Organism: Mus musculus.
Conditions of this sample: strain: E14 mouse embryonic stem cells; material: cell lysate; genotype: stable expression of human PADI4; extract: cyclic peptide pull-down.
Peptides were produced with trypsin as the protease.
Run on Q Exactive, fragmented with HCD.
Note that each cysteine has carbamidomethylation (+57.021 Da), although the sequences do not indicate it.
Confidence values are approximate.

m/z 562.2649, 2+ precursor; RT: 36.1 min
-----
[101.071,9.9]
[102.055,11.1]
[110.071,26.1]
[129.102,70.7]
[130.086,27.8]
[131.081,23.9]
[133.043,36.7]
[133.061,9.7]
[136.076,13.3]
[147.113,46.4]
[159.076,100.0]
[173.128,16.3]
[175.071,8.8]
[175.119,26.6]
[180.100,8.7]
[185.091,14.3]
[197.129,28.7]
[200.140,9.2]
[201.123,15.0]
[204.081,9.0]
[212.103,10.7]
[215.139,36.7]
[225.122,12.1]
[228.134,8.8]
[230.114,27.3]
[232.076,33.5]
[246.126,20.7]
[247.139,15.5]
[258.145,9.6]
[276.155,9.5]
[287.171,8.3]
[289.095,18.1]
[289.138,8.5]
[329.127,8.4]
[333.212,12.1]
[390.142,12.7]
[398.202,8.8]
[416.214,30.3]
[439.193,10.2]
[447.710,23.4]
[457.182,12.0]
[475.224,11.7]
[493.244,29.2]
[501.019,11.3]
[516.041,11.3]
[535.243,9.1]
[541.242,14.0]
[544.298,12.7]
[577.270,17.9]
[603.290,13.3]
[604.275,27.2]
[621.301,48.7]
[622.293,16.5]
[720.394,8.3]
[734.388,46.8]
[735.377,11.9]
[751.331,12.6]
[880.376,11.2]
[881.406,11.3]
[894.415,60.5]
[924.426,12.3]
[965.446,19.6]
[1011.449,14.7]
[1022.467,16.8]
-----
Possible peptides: {"TGACIQCSVK": 0.99}
Formula: C44H78N14O16S2
From protein: Protein Jade-3 (Jade3, Q6IE82)
Location: 319-328
Species: Mus musculus
Measured neutral mass: 1122.515 Da
Annotation: 101.071 = Q immonium; 129.102 = y1-H2O; 130.086 = y1-NH3; 131.081 = a2; 133.043 = C(cam) immonium; 147.113 = y1; 159.076 = b2; 204.081 = int AC-CO; 212.103 = b3-H2O; 230.114 = b3; 232.076 = int AC; 289.095 = int QC; 333.212 = y3; 390.142 = b4; 439.193 = y7-NH3++; 447.710 = y7++; 493.244 = y4; 603.290 = y5-H2O; 604.275 = y5-NH3; 621.301 = y5; 734.388 = y6; 894.415 = y7; 965.446 = y8; 1022.467 = y9